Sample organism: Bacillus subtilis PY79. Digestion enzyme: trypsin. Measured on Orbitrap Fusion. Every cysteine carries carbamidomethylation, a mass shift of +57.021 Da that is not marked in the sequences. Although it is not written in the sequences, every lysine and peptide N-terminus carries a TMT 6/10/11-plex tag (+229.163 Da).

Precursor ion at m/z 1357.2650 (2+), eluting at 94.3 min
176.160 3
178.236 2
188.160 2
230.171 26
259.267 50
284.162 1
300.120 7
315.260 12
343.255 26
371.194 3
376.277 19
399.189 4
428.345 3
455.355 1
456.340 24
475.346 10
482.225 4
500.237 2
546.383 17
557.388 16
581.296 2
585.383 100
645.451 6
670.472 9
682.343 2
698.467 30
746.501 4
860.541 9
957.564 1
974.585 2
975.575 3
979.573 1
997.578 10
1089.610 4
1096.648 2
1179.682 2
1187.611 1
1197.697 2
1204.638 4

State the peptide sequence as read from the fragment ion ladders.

Taking the precursor at m/z 1357.2650 with its charge of 2+, we get a neutral mass of 2712.515 Da.

Reading from the C-terminal end, the y series starts at water plus a proton (19.018):
y1 376.277: +357.259 = K(+229.16)
y2 475.346: +99.069 = V
y3 546.383: +71.037 = A
y4 645.451: +99.068 = V
y5 746.501: +101.050 = T
y6 860.541: +114.040 = N
y7 974.585: +114.044 = N
y8 1089.610: +115.025 = D
What remains between the final y ion and the whole peptide (MH+)? 1623.91 = an open gap

b series, N-terminal end first, starting from the mass of a proton (1.007):
b1 343.255: +342.248 = L/I with the terminal +229.16
b2 456.340: +113.085 = L/I
b3 585.383: +129.043 = E
b4 698.467: +113.084 = L/I
b? 997.578: +299.111 = an open gap
b? 1096.648: +99.070 = V
b? 1197.697: +101.049 = T

Across the two ladders, b 1197.697 to the complement of y 1089.610: 427.22 = an open gap

Putting the steps together: LLEL[299.111]VT[427.22]DNNTVAVK. This is not a full sequence. Leu and Ile weigh the same, so both are written L.

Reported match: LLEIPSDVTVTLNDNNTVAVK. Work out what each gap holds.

PSD accounts for the 299.111 gap (calc. 299.112).
VTLN accounts for the 427.22 gap (calc. 427.243).
Calculated mass 2712.532 Da; observed 2712.515 Da.

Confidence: strong
Peak annotations:
376.28  y1
475.35  y2
546.38  y3
645.45  y4
746.50  y5
860.54  y6
974.59  y7
1089.61  y8
343.26  b1
456.34  b2
585.38  b3
698.47  b4
997.58  b7
1096.65  b8
1197.70  b9
957.56  y7-NH3
979.57  b7-H2O
1179.68  b9-H2O
315.26  a1
428.35  a2
557.39  a3
670.47  a4
300.12  int. PSD
399.19  int. PSDV
500.24  int. PSDVT
230.17  intact tag